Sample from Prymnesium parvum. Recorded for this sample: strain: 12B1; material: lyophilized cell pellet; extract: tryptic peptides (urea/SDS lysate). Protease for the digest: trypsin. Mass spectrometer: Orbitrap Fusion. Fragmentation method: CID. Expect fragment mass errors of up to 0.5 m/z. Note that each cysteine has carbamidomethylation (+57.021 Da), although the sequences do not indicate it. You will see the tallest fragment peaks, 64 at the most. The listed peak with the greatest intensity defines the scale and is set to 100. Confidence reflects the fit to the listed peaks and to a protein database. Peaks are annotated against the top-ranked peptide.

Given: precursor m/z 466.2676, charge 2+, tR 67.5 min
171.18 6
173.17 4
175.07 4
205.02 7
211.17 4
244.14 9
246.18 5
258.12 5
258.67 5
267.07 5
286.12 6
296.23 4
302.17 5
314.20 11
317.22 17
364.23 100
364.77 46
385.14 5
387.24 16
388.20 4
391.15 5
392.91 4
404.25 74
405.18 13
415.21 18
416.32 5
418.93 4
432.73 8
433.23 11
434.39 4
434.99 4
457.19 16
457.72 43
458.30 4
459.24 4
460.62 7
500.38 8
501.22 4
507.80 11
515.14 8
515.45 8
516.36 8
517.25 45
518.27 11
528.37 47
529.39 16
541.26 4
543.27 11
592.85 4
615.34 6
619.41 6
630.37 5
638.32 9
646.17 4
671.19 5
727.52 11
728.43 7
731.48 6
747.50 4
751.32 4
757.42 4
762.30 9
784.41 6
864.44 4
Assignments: [(175.07, "y1"), (246.18, "y2"), (317.22, "y3"), (404.25, "y4"), (517.25, "y5"), (630.37, "y6"), (727.52, "y7"), (364.23, "y7++"), (784.41, "y8"), (205.02, "b2"), (302.17, "b3"), (415.21, "b4"), (528.37, "b5"), (615.34, "b6"), (757.42, "b8"), (387.24, "y4-NH3 or a4"), (457.72, "parent-H2O++"), (405.18, "y4 M+1"), (416.32, "b4 M+1"), (518.27, "y5 M+1"), (529.39, "b5 M+1")]
Assignment: FGPLLSAAR 0.99
Monoisotopic mass: 930.5287 Da
Precursor error: -8.6 ppm
Share of listed intensity explained: 60%
Cleavages seen: 8 of 8
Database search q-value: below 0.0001
Taxon: Prymnesium parvum
Residues the ladder does not order: none